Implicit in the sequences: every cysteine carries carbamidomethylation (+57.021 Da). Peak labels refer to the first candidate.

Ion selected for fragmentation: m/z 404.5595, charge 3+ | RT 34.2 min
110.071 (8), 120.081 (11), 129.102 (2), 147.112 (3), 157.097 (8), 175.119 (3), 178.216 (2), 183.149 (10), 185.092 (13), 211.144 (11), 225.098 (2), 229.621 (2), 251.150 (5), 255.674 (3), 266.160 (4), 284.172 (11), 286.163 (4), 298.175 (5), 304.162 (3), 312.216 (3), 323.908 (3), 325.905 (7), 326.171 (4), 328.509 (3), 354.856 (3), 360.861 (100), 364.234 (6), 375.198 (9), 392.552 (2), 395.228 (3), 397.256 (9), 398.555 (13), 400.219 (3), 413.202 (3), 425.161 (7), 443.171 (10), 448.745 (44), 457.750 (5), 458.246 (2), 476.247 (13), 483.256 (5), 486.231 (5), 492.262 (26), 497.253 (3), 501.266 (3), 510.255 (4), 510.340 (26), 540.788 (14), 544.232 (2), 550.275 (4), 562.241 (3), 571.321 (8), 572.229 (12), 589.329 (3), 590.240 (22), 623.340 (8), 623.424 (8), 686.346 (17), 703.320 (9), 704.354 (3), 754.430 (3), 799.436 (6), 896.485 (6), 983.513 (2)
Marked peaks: 157.097 internal-PS-CO, 175.119 y1, 183.149 a2, 185.092 internal-PS, 211.144 b2, 229.621 y4-H2O^2, 286.163 y5-H2O^2, 298.175 b3, 304.162 y2, 326.171 internal-PLD, 375.198 y3, 395.228 b4, 398.555 precursor-H2O^3, 400.219 y7-H2O^2, 413.202 internal-SPLD, 448.745 y8-H2O^2, 457.750 y8^2, 476.247 y4, 492.262 y9-H2O^2, 501.266 y9^2, 510.255 internal-PSPLD, 540.788 y10-H2O^2, 571.321 y5-H2O, 589.329 y5, 623.340 b6, 686.346 y6-H2O, 704.354 y6, 799.436 y7-H2O, 896.485 y8-H2O, 983.513 y9-H2O
Peptide: LPSPLDITAER, probability 99%
PTMs: none
Precursor mass error: +0.8 ppm
Share of listed intensity explained: 46%

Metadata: Recorded for this sample: run type: standard. Tandem mass spectra were obtained by HCD. Origin: chemical peptide synthesis.